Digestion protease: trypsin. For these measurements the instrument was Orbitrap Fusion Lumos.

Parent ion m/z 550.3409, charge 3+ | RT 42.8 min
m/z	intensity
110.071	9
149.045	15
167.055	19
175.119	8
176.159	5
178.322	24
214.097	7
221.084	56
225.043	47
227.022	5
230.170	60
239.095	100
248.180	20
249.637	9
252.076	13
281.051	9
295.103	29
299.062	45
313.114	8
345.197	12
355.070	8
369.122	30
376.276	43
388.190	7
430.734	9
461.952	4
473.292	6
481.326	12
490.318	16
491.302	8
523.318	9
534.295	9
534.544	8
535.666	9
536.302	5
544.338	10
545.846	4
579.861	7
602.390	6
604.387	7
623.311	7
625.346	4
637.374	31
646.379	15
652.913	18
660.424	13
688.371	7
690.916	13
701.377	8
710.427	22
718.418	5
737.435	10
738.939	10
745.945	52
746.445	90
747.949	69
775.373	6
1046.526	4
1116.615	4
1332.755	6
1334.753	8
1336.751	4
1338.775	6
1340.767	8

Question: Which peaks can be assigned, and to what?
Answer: {"y1+ +K(+229.16)": 376.276, "y2+ +D": 491.302, "y3+ +I": 604.387, "y4++ +K(+229.16)": 481.326, "y5++ +E": 545.846, "y6++ +L": 602.390, "y7++ +T": 652.913, "b1+ +(+229.16)-D": 345.197, "b4+ +TLE": 688.371, "b5++ +K(+229.16)": 523.318, "b6++ +I": 579.861, "b7++ +D": 637.374, "y2-H2O+": 473.292, "prec-H2O+++": 544.338, "intact tag": 230.170}

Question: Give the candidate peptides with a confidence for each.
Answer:
1. (+229.16)-DTLEK(+229.16)IDK(+229.16)	0.99